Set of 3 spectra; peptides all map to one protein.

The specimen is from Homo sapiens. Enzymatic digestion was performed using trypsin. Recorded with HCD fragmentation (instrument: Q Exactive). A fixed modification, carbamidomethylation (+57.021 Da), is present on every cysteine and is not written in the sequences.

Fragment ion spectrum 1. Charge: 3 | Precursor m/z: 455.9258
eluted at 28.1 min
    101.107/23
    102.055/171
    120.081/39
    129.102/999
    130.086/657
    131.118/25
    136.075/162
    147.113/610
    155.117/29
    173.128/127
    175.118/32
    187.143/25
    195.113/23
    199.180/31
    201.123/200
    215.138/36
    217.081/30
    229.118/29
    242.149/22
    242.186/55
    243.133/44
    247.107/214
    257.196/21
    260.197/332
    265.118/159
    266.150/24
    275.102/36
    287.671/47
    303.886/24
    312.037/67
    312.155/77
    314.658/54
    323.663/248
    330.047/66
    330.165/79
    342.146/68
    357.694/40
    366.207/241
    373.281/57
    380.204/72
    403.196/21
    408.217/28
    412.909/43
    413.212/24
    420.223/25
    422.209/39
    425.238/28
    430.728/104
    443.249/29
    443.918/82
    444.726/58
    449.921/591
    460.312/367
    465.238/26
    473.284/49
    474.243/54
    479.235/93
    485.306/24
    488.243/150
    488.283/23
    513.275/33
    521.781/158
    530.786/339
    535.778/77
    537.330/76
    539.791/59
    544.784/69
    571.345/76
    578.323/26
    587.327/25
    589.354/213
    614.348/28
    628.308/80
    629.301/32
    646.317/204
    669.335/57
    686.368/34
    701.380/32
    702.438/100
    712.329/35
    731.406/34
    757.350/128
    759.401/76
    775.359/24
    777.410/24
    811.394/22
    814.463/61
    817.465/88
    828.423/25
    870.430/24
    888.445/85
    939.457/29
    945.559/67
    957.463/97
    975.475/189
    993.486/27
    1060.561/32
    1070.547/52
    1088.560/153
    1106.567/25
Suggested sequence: EYKKDLESIIK
Confidence in the match: near certain
Ion assignments: 101.107 is imm. K | 102.055 is a1 | 129.102 is y1-18 | 130.086 is y1-17 | 136.075 is imm. Y | 147.113 is y1 | 173.128 is int. SI-28 | 187.143 is y3^2 | 201.123 is int. SI | 215.138 is int. LE-28 | 217.081 is int. ES | 229.118 is int. DL | 242.186 is y2-18 | 243.133 is int. LE | 257.196 is int. KK | 260.197 is y2 | 265.118 is a2 | 266.150 is b4-18^2 | 275.102 is b2-18 | 312.155 is int. LES-18 | 323.663 is b5-18^2 | 330.165 is int. LES | 373.281 is y3 | 380.204 is b6-18^2 | 403.196 is b3-18 | 412.909 is y10^3 | 443.249 is int. LESI | 444.726 is b7-18^2 | 449.921 is p-18^3 | 460.312 is y4 | 473.284 is y8^2 | 485.306 is int. KKDL | 488.243 is b8-18^2 | 537.330 is y9^2 | 544.784 is b9-18^2 | 571.345 is y5-18 | 589.354 is y5 | 646.317 is b5-18 | 702.438 is y6 | 759.401 is b6-18 | 777.410 is b6 | 817.465 is y7 | 888.445 is b7-18 | 945.559 is y8 | 975.475 is b8-18 | 993.486 is b8 | 1088.560 is b9-18 | 1106.567 is b9

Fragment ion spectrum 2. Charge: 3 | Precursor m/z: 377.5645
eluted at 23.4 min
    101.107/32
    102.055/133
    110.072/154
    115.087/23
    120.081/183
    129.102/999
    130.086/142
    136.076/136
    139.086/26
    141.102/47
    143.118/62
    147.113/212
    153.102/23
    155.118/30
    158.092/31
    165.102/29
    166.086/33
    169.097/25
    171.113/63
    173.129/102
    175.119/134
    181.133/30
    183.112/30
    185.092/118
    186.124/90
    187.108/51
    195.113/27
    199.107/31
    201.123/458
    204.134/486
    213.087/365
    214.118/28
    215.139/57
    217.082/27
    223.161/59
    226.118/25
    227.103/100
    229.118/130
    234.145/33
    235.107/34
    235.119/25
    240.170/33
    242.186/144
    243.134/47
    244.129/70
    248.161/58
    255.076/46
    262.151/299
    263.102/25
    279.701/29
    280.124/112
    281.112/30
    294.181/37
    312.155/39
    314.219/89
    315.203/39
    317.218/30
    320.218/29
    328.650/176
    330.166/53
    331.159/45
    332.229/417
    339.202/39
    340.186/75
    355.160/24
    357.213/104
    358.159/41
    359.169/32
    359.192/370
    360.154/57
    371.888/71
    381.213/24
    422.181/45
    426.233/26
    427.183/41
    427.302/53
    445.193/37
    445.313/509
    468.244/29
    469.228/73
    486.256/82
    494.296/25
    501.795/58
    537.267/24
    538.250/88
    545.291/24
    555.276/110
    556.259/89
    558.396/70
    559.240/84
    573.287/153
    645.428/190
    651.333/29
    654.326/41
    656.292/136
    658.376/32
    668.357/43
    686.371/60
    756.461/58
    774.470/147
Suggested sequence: KDLESIIKGK
Confidence in the match: near certain
Ion assignments: 101.107 is a1 | 102.055 is imm. E | 129.102 is y1-18 | 130.086 is y1-17 | 147.113 is y1 | 186.124 is y2-18 | 187.108 is y2-17 | 204.134 is y2 | 223.161 is y4^2 | 226.118 is b2-18 | 227.103 is b2-17 | 235.119 is b4-17^2 | 244.129 is b2 | 279.701 is y5^2 | 312.155 is int. LES-18 | 314.219 is y3-18 | 315.203 is y3-17 | 330.166 is int. LES | 332.229 is y3 | 339.202 is b3-18 | 340.186 is b3-17 | 357.213 is b3 | 358.159 is int. DLE | 371.888 is p-17^3 | 427.302 is y4-18 | 445.193 is int. DLES | 445.313 is y4 | 468.244 is b4-18 | 469.228 is b4-17 | 486.256 is b4 | 501.795 is y9^2 | 545.291 is a5 | 555.276 is b5-18 | 556.259 is b5-17 | 558.396 is y5 | 573.287 is b5 | 645.428 is y6 | 658.376 is a6 | 668.357 is b6-18 | 686.371 is b6 | 756.461 is y7-18 | 774.470 is y7

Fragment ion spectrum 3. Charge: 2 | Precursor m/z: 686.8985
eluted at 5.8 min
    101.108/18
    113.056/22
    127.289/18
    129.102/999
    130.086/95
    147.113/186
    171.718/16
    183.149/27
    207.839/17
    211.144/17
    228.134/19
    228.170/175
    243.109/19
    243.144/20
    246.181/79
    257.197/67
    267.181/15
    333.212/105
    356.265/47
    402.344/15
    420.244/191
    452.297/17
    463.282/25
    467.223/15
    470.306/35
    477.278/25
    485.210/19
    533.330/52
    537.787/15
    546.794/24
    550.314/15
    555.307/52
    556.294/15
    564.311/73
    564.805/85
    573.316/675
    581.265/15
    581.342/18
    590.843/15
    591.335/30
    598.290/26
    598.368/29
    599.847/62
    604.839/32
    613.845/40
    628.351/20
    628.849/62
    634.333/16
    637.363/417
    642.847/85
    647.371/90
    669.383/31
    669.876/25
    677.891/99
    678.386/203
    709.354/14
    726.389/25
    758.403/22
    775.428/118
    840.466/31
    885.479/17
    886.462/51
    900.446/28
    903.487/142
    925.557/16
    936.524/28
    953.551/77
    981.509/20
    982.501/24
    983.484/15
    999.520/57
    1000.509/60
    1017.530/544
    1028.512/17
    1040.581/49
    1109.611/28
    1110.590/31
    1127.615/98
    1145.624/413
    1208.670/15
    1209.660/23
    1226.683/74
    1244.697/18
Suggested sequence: VKKNQQNISSVK
Confidence in the match: near certain
Ion assignments: 101.108 is imm. K | 129.102 is y1-18 | 130.086 is y1-17 | 147.113 is y1 | 211.144 is b2-17 | 228.134 is int. NI | 228.170 is b2 | 243.109 is int. NQ | 243.144 is int. KN | 246.181 is y2 | 257.197 is int. KK | 333.212 is y3 | 356.265 is b3 | 420.244 is y4 | 452.297 is b4-18 | 470.306 is b4 | 477.278 is b8^2 | 485.210 is int. NQQN | 533.330 is y5 | 555.307 is b10-18^2 | 564.311 is b10^2 | 564.805 is y10-17^2 | 573.316 is y10^2 | 581.342 is b5-17 | 598.368 is b5 | 604.839 is b11-18^2 | 613.845 is b11^2 | 628.849 is y11-17^2 | 637.363 is y11^2 | 647.371 is y6 | 677.891 is p-18^2 | 678.386 is p-17^2 | 758.403 is y7-17 | 775.428 is y7 | 840.466 is b7 | 885.479 is y8-18 | 886.462 is y8-17 | 903.487 is y8 | 925.557 is a8 | 936.524 is b8-17 | 953.551 is b8 | 999.520 is y9-18 | 1000.509 is y9-17 | 1017.530 is y9 | 1040.581 is b9 | 1109.611 is b10-18 | 1110.590 is b10-17 | 1127.615 is b10 | 1145.624 is y10 | 1208.670 is b11-18 | 1209.660 is b11-17 | 1226.683 is b11

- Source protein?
  Nebulette (NEBL, O76041).

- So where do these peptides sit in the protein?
  EYKKDLESIIK (448-458), KDLESIIKGK (451-460), VKKNQQNISSVK (614-625).

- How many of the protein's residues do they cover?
  A total of 25 of 1014 residues (2%).